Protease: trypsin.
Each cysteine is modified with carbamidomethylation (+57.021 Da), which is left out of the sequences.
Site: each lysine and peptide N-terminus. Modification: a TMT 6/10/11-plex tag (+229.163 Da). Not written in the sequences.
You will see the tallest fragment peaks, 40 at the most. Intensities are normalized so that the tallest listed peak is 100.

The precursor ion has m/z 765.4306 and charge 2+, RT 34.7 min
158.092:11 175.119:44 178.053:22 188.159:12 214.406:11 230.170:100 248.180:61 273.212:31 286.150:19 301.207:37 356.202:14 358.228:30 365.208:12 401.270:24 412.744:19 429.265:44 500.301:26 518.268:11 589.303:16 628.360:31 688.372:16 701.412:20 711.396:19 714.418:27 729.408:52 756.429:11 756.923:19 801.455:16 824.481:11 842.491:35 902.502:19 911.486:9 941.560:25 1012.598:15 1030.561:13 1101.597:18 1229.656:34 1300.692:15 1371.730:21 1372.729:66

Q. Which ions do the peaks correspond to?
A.
- y1 +R, 175.119
- y4 +SQQ, 518.268
- y5 +A, 589.303
- y6 +V, 688.372
- y7 +I, 801.455
- y8 +T, 902.502
- y9 +Q, 1030.561
- y10 +A, 1101.597
- y12 +GA, 1229.656
- b1 +A, 301.207
- b2 +G, 358.228
- b3 +A, 429.265
- b4 +A, 500.301
- b5 +Q, 628.360
- b6 +T, 729.408
- b7 +I, 842.491
- b8 +V, 941.560
- b9 +A, 1012.598
- y1-NH3, 158.092
- y2-NH3, 286.150
- b6-H2O, 711.396
- b7-H2O, 824.481
- a1, 273.212
- a3, 401.270
- a6, 701.412
- precursor-H2O++, 756.429
- precursor-NH3++, 756.923
- intact tag, 230.170

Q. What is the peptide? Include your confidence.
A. AGAAQTIVASQQR
Match confidence: confident, 99%
Alternatives: none close